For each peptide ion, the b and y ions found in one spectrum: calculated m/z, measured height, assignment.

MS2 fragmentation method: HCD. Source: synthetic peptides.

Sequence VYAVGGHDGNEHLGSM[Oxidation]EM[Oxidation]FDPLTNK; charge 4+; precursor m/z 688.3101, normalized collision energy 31
(147.113 | 62) [y1]
(261.156 | 166) [y2]
(263.139 | 448) [b2]
(286.674 | 114) [y5²⁺]
(334.176 | 247) [b3]
(344.187 | 25) [y6²⁺]
(362.203 | 207) [y3]
(433.245 | 27) [b4]
(475.287 | 59) [y4]
(491.239 | 17) [y8²⁺]
(572.340 | 999) [y5]
(590.590 | 24) [b17³⁺]
(618.773 | 31) [b12²⁺]
(639.602 | 57) [b18³⁺]
(675.315 | 19) [b13²⁺]
(684.346 | 16) [b7]
(687.367 | 151) [y6]
(688.624 | 315) [b19³⁺]
(735.318 | 19) [y19³⁺]
(747.342 | 30) [b15²⁺]
(754.325 | 151) [y20³⁺]
(757.847 | 18) [y13²⁺]
(773.332 | 106) [y21³⁺]
(799.373 | 19) [b8]
(806.355 | 65) [y22³⁺]
(820.860 | 60) [b16²⁺]
(826.376 | 15) [y14²⁺]
(830.034 | 221) [y23³⁺]
(830.695 | 227) [b23³⁺]
(834.436 | 179) [y7]
(884.388 | 103) [y24³⁺]
(885.381 | 268) [b17²⁺]
(958.899 | 196) [b18²⁺]
(976.430 | 34) [y17²⁺]
(981.471 | 30) [y8]
(1033.943 | 21) [y18²⁺]
(1089.946 | 44) [b20²⁺]
(1099.480 | 18) [b11]
(1159.494 | 28) [y21²⁺]
(1401.603 | 26) [y12]

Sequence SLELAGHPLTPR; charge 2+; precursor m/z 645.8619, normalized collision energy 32
(175.119 | 28) [y1]
(201.123 | 411) [b2]
(272.172 | 159) [y2]
(330.166 | 472) [b3]
(360.711 | 88) [y6²⁺]
(373.219 | 93) [y3]
(389.222 | 59) [y7²⁺]
(424.741 | 109) [y8²⁺]
(443.250 | 92) [b4]
(481.283 | 205) [y9²⁺]
(486.303 | 53) [y4]
(514.287 | 34) [b5]
(545.804 | 217) [y10²⁺]
(571.309 | 30) [b6]
(583.356 | 999) [y5]
(602.346 | 44) [y11²⁺]
(708.367 | 149) [b7]
(720.415 | 185) [y6]
(777.437 | 586) [y7]
(805.420 | 15) [b8]
(848.474 | 569) [y8]
(918.504 | 28) [b9]
(961.558 | 235) [y9]
(1019.552 | 29) [b10]
(1090.600 | 180) [y10]

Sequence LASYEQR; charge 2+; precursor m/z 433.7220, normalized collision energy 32
(175.119 | 119) [y1]
(185.128 | 328) [b2]
(272.160 | 44) [b3]
(298.145 | 12) [y4²⁺]
(303.178 | 346) [y2]
(341.661 | 6) [y5²⁺]
(377.180 | 7) [y6²⁺]
(432.220 | 260) [y3]
(595.283 | 225) [y4]
(682.315 | 999) [y5]
(753.353 | 567) [y6]

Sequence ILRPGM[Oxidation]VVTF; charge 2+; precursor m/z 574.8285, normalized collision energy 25
(166.086 | 858) [y1]
(227.175 | 50) [b2]
(267.134 | 859) [y2]
(342.697 | 99) [b6²⁺]
(366.202 | 34) [y3]
(383.277 | 220) [b3]
(392.231 | 321) [b7²⁺]
(441.765 | 357) [b8²⁺]
(492.289 | 696) [b9²⁺]
(684.386 | 159) [b6]
(766.380 | 115) [y7]
(783.455 | 487) [b7]
(882.523 | 999) [b8]
(922.482 | 84) [y8]
(983.571 | 87) [b9]

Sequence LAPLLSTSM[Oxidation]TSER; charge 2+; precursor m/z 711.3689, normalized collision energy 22
(175.119 | 3) [y1]
(185.128 | 17) [b2]
(282.181 | 17) [b3]
(304.162 | 2) [y2]
(391.194 | 4) [y3]
(395.265 | 29) [b4]
(492.241 | 8) [y4]
(508.349 | 66) [b5]
(570.782 | 3) [y10²⁺]
(595.381 | 18) [b6]
(619.308 | 999) [y11²⁺]
(639.277 | 11) [y5]
(654.827 | 35) [y12²⁺]
(696.429 | 3) [b7]
(726.309 | 41) [y6]
(827.356 | 41) [y7]
(914.388 | 152) [y8]
(930.496 | 4) [b9]
(1027.472 | 77) [y9]
(1140.557 | 14) [y10]
(1237.609 | 32) [y11]

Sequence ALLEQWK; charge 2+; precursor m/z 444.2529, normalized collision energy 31
(147.113 | 416) [y1]
(185.128 | 521) [b2]
(298.213 | 57) [b3]
(333.192 | 308) [y2]
(352.192 | 66) [y5²⁺]
(461.251 | 134) [y3]
(590.293 | 395) [y4]
(703.377 | 999) [y5]
(816.461 | 114) [y6]